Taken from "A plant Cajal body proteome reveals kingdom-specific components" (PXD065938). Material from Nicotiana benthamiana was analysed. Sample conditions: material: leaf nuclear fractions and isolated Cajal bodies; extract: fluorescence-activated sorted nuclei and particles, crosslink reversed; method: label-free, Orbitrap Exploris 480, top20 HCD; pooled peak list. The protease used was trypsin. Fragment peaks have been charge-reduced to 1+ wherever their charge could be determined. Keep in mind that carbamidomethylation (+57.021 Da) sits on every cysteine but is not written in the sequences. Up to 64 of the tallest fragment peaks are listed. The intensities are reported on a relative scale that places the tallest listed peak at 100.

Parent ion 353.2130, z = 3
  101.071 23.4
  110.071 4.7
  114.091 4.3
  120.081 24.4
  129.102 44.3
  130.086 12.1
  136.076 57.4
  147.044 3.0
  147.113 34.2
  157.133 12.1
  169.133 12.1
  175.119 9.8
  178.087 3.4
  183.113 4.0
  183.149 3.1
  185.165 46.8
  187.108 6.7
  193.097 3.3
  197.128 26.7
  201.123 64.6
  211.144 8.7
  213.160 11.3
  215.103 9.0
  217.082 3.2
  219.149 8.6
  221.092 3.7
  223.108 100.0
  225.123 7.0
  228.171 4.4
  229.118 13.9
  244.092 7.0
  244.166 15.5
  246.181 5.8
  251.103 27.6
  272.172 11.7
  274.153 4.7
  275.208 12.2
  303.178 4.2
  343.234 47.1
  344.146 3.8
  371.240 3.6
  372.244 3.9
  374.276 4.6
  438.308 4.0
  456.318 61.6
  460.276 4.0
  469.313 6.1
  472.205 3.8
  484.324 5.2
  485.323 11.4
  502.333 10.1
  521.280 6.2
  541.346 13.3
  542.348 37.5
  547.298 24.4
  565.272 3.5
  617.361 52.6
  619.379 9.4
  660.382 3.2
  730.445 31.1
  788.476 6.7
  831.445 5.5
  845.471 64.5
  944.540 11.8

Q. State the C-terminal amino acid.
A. Lysine (K).

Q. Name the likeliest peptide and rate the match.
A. LVDLDQVKK
ID confidence: 0.99

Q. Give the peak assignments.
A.
  147.113 y1 +K
  275.208 y2 +K
  374.276 y3 +V
  502.333 y4 +Q
  617.361 y5 +D
  730.445 y6 +L
  845.471 y7 +D
  944.540 y8 +V
  213.160 b2 +LV
  129.102 y1-H2O
  130.086 y1-NH3
  484.324 y4-H2O
  185.165 a2
  344.146 internal-DLD
  472.205 internal-DLDQ
  101.071 imm Q

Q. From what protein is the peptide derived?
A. Histone-lysine N-methyltransferase, H3 lysine-9 specific SUVH1 (SUVH1, Q93YF5, Nicotiana tabacum), residues 197 to 205; it is shared, with other genes numbering 1.

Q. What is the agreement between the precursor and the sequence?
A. theoretical_mz=353.2132; error=-0.7 ppm.

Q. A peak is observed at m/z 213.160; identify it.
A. The peak at m/z 213.160 is the ion b2, which here means the first 2 residues (LV), charge 1+.